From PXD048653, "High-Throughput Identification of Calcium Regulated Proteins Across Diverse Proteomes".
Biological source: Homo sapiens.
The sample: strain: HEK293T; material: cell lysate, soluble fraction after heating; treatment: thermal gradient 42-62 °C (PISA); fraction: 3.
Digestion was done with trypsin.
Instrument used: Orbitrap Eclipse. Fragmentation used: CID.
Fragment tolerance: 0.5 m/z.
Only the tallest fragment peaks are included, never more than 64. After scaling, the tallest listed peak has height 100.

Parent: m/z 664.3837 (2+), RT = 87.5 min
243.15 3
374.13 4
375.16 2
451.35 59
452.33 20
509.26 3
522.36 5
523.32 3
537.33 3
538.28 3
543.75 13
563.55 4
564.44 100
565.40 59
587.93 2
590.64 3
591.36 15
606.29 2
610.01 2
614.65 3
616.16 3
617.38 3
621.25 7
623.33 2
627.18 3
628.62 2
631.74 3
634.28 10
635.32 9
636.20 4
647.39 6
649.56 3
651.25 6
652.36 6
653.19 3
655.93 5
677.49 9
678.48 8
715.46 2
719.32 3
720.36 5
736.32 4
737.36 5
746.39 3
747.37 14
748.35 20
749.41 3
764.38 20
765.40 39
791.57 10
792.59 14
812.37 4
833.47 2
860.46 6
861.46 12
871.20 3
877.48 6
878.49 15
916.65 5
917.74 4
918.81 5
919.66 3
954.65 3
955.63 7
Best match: LEMYNILK(+304.21), probability 0.99
PTMs: a TMTpro tag on K8 | Molecular formula: C55[13C]7H103N11[15N]2O16S | Error: -1.0 ppm | Bond coverage: 6 of 7 | From protein: Threonine--tRNA ligase 1, cytoplasmic (TARS1, P26639) | Measured neutral mass: 1326.753 Da | Residues whose order the peaks leave open: L1-E2
Peak assignments:
243.15 3 b2
374.13 4 b3
375.16 2 none
451.35 59 y1
452.33 20 y1 M+1
509.26 3 a4
522.36 5 none
523.32 3 none
537.33 3 b4
538.28 3 none
543.75 13 y6(2+)
563.55 4 none
564.44 100 y2
565.40 59 none
587.93 2 none
590.64 3 none
591.36 15 none
606.29 2 none
610.01 2 none
614.65 3 none
616.16 3 none
617.38 3 none
621.25 7 none
623.33 2 a5
627.18 3 none
628.62 2 none
631.74 3 none
634.28 10 b5-NH3
635.32 9 none
636.20 4 none
647.39 6 none
649.56 3 none
651.25 6 b5
652.36 6 none
653.19 3 none
655.93 5 none
677.49 9 y3
678.48 8 none
715.46 2 none
719.32 3 none
720.36 5 none
736.32 4 none
737.36 5 none
746.39 3 b6-H2O
747.37 14 b6-NH3
748.35 20 none
749.41 3 none
764.38 20 b6
765.40 39 none
791.57 10 y4
792.59 14 none
812.37 4 none
833.47 2 none
860.46 6 b7-NH3
861.46 12 none
871.20 3 none
877.48 6 b7
878.49 15 none
916.65 5 none
917.74 4 none
918.81 5 none
919.66 3 none
954.65 3 y5
955.63 7 none